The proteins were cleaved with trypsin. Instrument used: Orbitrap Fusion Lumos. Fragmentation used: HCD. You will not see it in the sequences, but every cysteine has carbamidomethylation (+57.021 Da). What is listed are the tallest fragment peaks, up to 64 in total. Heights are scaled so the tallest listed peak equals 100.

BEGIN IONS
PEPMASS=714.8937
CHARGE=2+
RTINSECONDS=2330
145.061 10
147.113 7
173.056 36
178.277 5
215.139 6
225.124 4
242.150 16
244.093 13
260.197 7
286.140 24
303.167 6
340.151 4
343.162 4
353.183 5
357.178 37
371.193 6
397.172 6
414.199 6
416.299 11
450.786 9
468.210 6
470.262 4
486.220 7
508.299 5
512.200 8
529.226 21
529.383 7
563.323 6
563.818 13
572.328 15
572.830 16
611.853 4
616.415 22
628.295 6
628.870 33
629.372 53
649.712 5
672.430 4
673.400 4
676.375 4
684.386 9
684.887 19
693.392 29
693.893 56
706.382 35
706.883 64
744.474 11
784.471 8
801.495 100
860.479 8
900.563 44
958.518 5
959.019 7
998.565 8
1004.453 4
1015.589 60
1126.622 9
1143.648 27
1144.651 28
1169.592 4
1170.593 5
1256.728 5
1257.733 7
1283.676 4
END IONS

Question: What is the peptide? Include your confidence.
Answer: [+43.0058]-ELQDVGQSLRIK
Conf.: 90%
Also possible: n/a

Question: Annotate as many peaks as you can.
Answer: a1 at 145.06 | y1 at 147.11 | b1 at 173.06 | int(LQ) at 242.15 | int(QD) at 244.09 | y2 at 260.20 | b2 at 286.14 | int(QDV) at 343.16 | int(LQD) at 357.18 | b3-NH3 at 397.17 | b3 at 414.20 | y3 at 416.30 | y8^2 at 450.79 | y9^2 at 508.30 | b4-NH3 at 512.20 | b4 at 529.23 | y4 at 529.38 | y10-H2O^2 at 563.32 | y10-NH3^2 at 563.82 | y10^2 at 572.33 | y10^2 iso1 at 572.83 | y5 at 616.42 | b5 at 628.30 | y11^2 at 628.87 | prec-NH3^2 at 706.38 | y6 at 744.47 | y7-NH3 at 784.47 | y7 at 801.50 | y8 at 900.56 | y9-NH3 at 998.57 | y9 at 1015.59 | y10-NH3 at 1126.62 | y10 at 1143.65 | y10 iso1 at 1144.65 | b10 at 1169.59 | b10 iso1 at 1170.59 | y11 at 1256.73 | y11 iso1 at 1257.73

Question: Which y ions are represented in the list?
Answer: y1, y2, y3, y4, y5, y6, y7, y8, y9, y10 and y11.

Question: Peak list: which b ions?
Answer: b1, b2, b3, b4, b5 and b10.

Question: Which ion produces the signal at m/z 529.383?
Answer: m/z 529.383: y4, the last 4 residues (LRIK), charge 1+.